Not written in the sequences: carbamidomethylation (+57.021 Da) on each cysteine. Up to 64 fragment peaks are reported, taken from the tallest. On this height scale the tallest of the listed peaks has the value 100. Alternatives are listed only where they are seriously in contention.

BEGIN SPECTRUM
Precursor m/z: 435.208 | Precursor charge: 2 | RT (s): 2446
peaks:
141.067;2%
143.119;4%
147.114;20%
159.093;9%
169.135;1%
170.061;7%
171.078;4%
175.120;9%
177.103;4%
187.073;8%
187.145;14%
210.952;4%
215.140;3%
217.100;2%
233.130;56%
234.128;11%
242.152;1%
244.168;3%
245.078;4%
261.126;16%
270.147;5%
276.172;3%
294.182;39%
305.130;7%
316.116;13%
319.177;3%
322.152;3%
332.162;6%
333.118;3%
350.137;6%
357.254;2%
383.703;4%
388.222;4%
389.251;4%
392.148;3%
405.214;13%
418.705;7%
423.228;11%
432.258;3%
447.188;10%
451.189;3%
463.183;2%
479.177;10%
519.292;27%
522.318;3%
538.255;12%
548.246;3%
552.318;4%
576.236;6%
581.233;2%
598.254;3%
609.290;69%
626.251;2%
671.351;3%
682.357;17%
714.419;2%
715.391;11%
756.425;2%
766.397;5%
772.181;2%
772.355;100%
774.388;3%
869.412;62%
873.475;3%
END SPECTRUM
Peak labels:
  147.11 y1 +K
  294.18 y2 +F
  423.23 y3 +E
  538.26 y4 +D
  609.29 y5 +A
  772.36 y6 +Y
  261.13 b2 +PY
  332.16 b3 +A
  447.19 b4 +D
  576.24 b5 +E
  276.17 y2-H2O
  405.21 y3-H2O
  233.13 a2
  869.41 prec
  187.07 int. AD
  245.08 int. DE
  316.12 int. ADE
  350.14 int. YAD
  392.15 int. DEF
  463.18 int. ADEF
  479.18 int. YADE
Candidate sequences: {"PYADEFK": "almost certain"}
Modified residues: none; Matched intensity: 68%; Cleavages seen: 6 of 6; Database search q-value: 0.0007; Protein: Apolipoprotein A-IV (APOA4, P06727); Residues: 203-209; Organism: Homo sapiens; Precursor neutral mass: 868.401 Da; Termini: one end was not made by the enzyme; Order not shown by the fragments: none

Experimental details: Sample source (organism): Homo sapiens. Digestion enzyme: trypsin.